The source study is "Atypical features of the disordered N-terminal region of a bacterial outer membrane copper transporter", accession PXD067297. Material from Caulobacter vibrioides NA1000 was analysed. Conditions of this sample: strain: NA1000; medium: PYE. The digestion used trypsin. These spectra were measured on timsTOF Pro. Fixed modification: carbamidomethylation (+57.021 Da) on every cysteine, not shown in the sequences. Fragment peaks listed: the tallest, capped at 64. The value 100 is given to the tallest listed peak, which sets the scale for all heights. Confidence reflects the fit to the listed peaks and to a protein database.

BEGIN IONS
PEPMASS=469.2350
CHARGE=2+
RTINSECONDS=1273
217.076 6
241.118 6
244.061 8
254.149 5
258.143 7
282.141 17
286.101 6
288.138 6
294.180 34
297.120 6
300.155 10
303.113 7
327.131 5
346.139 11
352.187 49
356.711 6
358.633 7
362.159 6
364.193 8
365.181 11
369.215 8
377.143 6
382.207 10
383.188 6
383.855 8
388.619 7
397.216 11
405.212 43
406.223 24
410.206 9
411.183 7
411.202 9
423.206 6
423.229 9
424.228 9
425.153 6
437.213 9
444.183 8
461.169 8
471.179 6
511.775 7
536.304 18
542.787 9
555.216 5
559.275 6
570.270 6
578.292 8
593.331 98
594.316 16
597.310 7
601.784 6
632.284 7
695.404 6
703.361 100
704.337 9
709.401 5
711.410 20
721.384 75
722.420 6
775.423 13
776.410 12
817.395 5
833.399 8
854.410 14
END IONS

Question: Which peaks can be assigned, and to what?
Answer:
- y2 +FK, 294.180
- y3 +E, 423.229
- y4 +I, 536.304
- y5 +G, 593.331
- y6 +Q, 721.384
- y3-H2O, 405.212
- y6-H2O++, 352.187
- y7-NH3, 833.399
- b3-H2O, 327.131
- GIE internal, 300.155

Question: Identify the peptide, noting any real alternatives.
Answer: SEQGIEFK
Est. probability: 99%

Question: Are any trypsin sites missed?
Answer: Missed sites: 0.

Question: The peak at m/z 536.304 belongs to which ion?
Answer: m/z 536.304 is assigned as y4, that is, the last 4 residues (IEFK), charge 1+.